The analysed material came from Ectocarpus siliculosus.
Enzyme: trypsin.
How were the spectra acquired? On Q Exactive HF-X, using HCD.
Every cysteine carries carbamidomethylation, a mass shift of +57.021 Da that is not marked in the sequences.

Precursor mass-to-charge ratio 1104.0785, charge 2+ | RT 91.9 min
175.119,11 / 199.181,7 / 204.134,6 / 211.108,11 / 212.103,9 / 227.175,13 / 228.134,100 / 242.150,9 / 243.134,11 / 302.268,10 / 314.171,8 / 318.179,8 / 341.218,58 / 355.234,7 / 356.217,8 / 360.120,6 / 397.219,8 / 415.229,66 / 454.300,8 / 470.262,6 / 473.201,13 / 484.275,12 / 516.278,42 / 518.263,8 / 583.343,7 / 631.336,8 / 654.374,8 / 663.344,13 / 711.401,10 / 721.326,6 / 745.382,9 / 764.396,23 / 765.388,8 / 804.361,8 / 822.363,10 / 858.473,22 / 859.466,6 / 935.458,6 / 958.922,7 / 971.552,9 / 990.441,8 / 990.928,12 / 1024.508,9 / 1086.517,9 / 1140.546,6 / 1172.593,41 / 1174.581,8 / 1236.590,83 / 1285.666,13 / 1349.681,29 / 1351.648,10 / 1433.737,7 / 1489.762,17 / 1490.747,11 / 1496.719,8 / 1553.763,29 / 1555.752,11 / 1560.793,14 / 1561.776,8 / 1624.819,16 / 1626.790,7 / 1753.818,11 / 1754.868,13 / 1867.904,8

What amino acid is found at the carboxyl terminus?
Residue: lysine (K).

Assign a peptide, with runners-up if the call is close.
VQILEAGFLPDM[Oxidation]ITFTPNGK [high]

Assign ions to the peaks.
199.181 = internal IL-CO; 204.134 = y2; 211.108 = b2-NH3; 212.103 = internal PN; 227.175 = internal IL; 228.134 = b2; 242.150 = internal QI; 243.134 = internal LE; 314.171 = internal LEA; 318.179 = y3; 341.218 = b3; 355.234 = internal QIL; 356.217 = internal ILE; 360.120 = internal PDM[Oxidation]; 397.219 = y4-H2O; 415.229 = y4; 454.300 = b4; 484.275 = internal QILE; 516.278 = y5; 583.343 = b5; 654.374 = b6; 663.344 = y6; 711.401 = b7; 721.326 = internal PDM[Oxidation]ITF; 764.396 = y7; 858.473 = b8; 859.466 = y8-H2O; 971.552 = b9; 1024.508 = y9; 1172.593 = y11-CH4SO; 1236.590 = y11; 1349.681 = y12; 1489.762 = y14-CH4SO; 1553.763 = y14; 1560.793 = y15-CH4SO; 1624.819 = y15; 1753.818 = y16